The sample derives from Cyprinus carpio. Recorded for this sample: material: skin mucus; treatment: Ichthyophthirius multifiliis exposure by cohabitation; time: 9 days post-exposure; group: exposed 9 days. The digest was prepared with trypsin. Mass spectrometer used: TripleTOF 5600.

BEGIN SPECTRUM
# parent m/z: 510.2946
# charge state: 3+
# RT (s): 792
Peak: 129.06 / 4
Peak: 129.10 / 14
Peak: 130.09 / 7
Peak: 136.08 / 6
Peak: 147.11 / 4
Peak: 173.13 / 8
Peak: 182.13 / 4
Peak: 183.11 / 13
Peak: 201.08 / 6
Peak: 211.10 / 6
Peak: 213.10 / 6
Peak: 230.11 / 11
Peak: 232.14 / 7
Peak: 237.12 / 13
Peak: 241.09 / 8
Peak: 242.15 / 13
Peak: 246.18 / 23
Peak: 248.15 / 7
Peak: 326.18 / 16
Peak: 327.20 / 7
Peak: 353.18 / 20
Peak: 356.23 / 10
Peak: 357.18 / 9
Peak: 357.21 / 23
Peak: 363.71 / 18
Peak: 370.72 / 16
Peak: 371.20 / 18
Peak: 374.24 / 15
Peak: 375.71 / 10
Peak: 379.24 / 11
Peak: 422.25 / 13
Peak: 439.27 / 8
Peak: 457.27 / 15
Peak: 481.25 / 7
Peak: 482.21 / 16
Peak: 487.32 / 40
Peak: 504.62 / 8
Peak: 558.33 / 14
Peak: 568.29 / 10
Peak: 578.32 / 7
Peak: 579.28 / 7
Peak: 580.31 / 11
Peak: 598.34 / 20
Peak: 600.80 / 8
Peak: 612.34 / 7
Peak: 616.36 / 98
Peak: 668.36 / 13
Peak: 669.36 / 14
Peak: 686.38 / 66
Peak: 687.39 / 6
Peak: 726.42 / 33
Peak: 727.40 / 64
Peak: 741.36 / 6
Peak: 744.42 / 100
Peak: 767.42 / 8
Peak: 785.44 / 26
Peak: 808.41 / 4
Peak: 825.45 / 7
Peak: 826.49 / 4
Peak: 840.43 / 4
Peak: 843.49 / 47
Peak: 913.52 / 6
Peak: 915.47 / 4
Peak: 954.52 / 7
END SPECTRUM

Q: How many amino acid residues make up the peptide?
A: 13 residues.

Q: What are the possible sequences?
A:
- KKAETQVQELQVK: 0.99

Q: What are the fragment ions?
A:
m/z 744.42: y6
m/z 616.36: y5
m/z 686.38: b6
m/z 727.40: y6-NH3
m/z 843.49: y7
m/z 487.32: y4
m/z 726.42: y6-H2O
m/z 785.44: b7
m/z 246.18: y2
m/z 357.21: y3-NH3
m/z 363.71: y6-H2O^2
m/z 374.24: y3
m/z 457.27: b4
m/z 558.33: b5
m/z 669.36: b6-NH3
m/z 129.10: b2^2
m/z 242.15: internal-LQ
m/z 422.25: y7^2
m/z 230.11: internal-TQ
m/z 357.18: internal-VQE
m/z 504.62: p-NH3^3
m/z 439.27: b4-H2O
m/z 578.32: b10^2
m/z 954.52: y8-NH3
m/z 913.52: b8